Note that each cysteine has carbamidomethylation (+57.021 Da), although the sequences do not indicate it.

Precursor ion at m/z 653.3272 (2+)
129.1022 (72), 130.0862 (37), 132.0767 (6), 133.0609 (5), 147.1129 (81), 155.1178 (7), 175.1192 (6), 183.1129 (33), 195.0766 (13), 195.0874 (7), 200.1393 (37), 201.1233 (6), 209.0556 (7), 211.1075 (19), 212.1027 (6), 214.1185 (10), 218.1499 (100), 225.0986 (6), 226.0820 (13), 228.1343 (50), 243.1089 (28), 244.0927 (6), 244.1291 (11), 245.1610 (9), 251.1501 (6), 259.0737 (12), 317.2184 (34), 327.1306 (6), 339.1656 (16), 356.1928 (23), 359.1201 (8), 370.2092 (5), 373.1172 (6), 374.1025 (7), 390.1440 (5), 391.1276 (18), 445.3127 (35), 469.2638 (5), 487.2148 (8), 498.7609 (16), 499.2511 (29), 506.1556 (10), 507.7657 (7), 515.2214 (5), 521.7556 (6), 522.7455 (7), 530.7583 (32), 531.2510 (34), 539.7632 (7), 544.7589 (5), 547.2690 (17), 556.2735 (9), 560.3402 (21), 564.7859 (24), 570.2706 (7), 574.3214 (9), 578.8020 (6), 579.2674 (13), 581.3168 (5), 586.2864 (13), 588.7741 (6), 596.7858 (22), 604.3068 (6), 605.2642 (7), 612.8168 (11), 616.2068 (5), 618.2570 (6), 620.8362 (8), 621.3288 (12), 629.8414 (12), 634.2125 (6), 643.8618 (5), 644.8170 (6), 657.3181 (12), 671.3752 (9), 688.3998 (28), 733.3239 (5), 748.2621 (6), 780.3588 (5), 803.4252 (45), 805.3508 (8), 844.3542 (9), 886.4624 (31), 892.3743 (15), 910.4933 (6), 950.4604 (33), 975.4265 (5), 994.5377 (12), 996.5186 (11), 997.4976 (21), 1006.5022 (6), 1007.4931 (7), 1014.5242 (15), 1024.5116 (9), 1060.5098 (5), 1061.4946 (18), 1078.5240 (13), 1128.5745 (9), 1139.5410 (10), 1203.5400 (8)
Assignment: LNQM(+15.99)DQDKVAK
Confidence: high, 99%
PTMs: oxidation on M4
Chemical formula: C53H92N16O20S
Precursor mass error: +0.3 ppm
Explained intensity: 65%
Cleavages seen: 10 of 10
Source protein: DNA replication licensing factor MCM2 (MCM2, P49736)
Location: 735-745
Protein's organism: Homo sapiens
Neutral mass: 1304.640 Da
Fragment assignments:
129.1022,y1-H2O
130.0862,y1-NH3
147.1129,y1
200.1393,a2
201.1233,y2-NH3
211.1075,b2-NH3
218.1499,y2
228.1343,b2
243.1089,int. NQ
244.0927,int. DQ
244.1291,int. DK
317.2184,y3
339.1656,b3-NH3
356.1928,b3
359.1201,int. DQD
390.1440,int. NQM(+15.99)
391.1276,int. QM(+15.99)D
445.3127,y4
487.2148,int. DQDK
506.1556,int. M(+15.99)DQD
507.7657,y9-CH4SO^2
530.7583,y9-H2O^2
531.2510,y9-NH3^2
539.7632,y9^2
544.7589,b9^2
560.3402,y5
564.7859,y10-CH4SO^2
596.7858,y10^2
618.2570,b5
621.3288,parent-CH4SO^2
644.8170,parent-NH3^2
671.3752,y6-NH3
688.3998,y6
803.4252,y7
886.4624,y8-CH4SO
950.4604,y8
1014.5242,y9-CH4SO
1024.5116,b9-CH4SO
1060.5098,y9-H2O
1061.4946,y9-NH3
1078.5240,y9

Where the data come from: The specimen is from Homo sapiens. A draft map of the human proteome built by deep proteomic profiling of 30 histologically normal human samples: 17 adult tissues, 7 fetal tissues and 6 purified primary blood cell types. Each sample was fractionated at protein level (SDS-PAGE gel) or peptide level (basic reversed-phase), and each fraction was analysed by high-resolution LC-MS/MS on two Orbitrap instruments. Sample conditions: clinical group: histologically normal; time: fetal; material: ovary; extract: basic reversed-phase peptide fractionation; method: basic reversed-phase fractionation, LTQ Orbitrap Elite; fraction: 24. The proteins had been digested by trypsin. The spectra were recorded with HCD fragmentation.